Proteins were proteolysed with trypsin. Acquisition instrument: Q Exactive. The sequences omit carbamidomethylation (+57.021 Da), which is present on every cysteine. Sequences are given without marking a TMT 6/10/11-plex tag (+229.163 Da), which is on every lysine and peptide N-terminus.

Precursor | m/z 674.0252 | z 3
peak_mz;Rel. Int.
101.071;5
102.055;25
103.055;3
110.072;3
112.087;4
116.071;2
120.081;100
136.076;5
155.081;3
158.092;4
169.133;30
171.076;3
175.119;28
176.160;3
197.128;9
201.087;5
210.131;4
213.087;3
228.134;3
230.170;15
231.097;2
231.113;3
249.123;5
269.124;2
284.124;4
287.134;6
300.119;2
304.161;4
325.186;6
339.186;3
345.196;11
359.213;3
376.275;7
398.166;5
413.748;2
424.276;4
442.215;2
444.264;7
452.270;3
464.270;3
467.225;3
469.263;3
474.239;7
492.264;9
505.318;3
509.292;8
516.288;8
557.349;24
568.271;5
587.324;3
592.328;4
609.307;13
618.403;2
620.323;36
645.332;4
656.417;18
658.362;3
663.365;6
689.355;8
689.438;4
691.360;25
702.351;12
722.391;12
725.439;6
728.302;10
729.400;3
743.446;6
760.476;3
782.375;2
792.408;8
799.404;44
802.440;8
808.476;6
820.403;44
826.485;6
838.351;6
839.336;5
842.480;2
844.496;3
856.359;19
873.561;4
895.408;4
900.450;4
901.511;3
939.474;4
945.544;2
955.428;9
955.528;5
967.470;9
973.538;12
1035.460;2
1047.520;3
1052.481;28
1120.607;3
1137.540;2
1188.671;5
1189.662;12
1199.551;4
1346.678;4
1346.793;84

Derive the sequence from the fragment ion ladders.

Precursor record: m/z 674.0252 | charge 3+ | neutral mass 2019.054 Da.

y ions: C-terminus first, starting mass water plus a proton (19.018):
y1 175.119: +156.101 = R
y 516.288: +341.169 = a gap that this step does not resolve
y 645.332: +129.044 = E
y 702.351: +57.019 = G
y 799.404: +97.053 = P
y 900.450: +101.046 = T
y 1047.520: +147.070 = F
Mass difference, last y ion to MH+: 972.54 = a gap that this step does not resolve

b-ion series, N-terminus onward, starting at 1.007 (a proton):
b1 345.196: +344.189 = D with the terminal +229.16
b2 444.264: +99.068 = V
b3 557.349: +113.085 = L/I
b4 656.417: +99.068 = V
b5 743.446: +87.029 = S
b6 844.496: +101.050 = T
b7 973.538: +129.042 = E
b8 1120.607: +147.069 = F

Partial sequence: DVLVSTEFTPGE[gap 341.169]R. Leu and Ile weigh the same, so both are written L.

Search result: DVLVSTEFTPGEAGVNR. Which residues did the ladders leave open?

341.169: AGVN, 341.170 by calculation
Peptide mass: 2019.048 Da (calculated).

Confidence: near certain
Peak labels: imm E at 102.055, imm R-NH3 at 112.087, imm F at 120.081, y1-NH3 at 158.092, y1 at 175.119, internal AGV at 228.134, cleaved tag at 230.170, internal PGE at 284.124, b1 at 345.196, y9-NH3(2+) at 442.215, b2 at 444.264, y5 at 516.288, b3 at 557.349, y6 at 645.332, b4 at 656.417, y7 at 702.351, b5-H2O at 725.439, b5 at 743.446, y8-NH3 at 782.375, y8 at 799.404, b6-H2O at 826.485, b6 at 844.496, y9 at 900.450, a7 at 945.544, b7-H2O at 955.528, b7 at 973.538, y10 at 1047.520, b8 at 1120.607